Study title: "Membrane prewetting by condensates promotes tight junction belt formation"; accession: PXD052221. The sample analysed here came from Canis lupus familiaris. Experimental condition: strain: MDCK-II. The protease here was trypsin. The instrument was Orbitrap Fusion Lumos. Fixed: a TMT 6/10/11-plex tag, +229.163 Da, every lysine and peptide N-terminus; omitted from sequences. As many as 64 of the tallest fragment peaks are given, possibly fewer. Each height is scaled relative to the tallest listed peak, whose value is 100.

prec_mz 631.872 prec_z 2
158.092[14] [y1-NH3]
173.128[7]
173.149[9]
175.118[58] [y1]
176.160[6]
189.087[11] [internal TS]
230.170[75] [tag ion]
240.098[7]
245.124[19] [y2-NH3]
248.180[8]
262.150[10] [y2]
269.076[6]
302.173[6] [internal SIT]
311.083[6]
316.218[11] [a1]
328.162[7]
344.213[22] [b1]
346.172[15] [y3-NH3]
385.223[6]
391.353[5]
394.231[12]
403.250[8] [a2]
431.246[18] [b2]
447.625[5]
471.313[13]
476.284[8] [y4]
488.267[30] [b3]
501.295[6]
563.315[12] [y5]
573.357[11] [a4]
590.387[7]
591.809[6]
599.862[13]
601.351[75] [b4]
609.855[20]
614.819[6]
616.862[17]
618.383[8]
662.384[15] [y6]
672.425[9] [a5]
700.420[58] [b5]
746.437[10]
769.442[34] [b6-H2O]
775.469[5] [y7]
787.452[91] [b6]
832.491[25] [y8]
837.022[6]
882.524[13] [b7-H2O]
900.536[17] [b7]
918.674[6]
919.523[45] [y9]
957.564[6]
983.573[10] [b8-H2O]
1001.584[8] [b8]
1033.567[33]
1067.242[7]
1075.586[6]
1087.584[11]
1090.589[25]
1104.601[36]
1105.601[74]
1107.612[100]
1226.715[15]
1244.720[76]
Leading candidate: NSGLVSITSR (confidence 90%)
Formula: C50[13C]4H96N15[15N]O18
Stretches of unproven order: none